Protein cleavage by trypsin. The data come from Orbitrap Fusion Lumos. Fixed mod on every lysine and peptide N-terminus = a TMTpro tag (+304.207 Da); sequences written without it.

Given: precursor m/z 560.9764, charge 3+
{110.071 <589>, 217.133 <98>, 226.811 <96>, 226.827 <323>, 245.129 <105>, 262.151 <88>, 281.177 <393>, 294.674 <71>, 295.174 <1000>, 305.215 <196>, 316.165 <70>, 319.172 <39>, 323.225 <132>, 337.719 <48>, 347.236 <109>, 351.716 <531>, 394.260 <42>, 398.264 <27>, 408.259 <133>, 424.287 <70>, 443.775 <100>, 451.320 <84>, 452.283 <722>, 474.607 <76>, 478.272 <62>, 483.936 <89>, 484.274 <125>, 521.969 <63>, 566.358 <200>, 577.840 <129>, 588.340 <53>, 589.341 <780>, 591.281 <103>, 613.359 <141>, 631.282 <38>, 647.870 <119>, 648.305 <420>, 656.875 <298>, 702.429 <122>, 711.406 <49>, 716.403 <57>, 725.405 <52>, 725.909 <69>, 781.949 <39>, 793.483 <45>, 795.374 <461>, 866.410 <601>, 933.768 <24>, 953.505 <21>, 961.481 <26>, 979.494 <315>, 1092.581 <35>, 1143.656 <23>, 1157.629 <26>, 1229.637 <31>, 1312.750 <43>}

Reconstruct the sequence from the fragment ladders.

The precursor is at m/z 560.9764, its charge is 3+, and its neutral mass is 1679.907 Da.

y-ion ladder, read starting at the C-terminus, from H2O plus a proton (19.018):
y2 262.151: +243.133 = possibly R + S
y3 319.172: +57.021 = G
y 591.281: +272.109 = a gap, left open
y 648.305: +57.024 = G
y 795.374: +147.069 = F
y 866.410: +71.036 = A
y 979.494: +113.084 = L/I
y 1092.581: +113.087 = L/I
y 1229.637: +137.056 = H
Mass difference, last y ion to MH+: 451.28 = F with the terminal +304.21

Stepping through the b ions from the N-terminus, beginning from a proton (1.007):
b1 452.283: +451.276 = F with the terminal +304.21
b2 589.341: +137.058 = H
b3 702.429: +113.088 = L/I

These singly charged ions give only part of the sequence: FHLLAFG[gap 272.109]G[gap 243.133]. L = Leu or Ile.

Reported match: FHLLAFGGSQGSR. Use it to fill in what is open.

GSQ weighs 272.112, for the gap of 272.109.
SR weighs 243.133, for the gap of 243.133.
Calculated mass 1679.907 Da; observed 1679.907 Da.

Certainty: 0.99
Explained peaks: 295.174: b2^2, 589.341: b2, 452.283: b1, 866.410: y9, 110.071: imm(H), 351.716: b3^2, 795.374: y8, 648.305: y7, 979.494: y10, 305.215: intact tag, 408.259: b4^2, 702.429: b3, 591.281: y6, 443.775: b5^2, 262.151: y2, 424.287: a1, 319.172: y3, 631.282: y7-17, 1092.581: y11, 1229.637: y12, 961.481: y10-18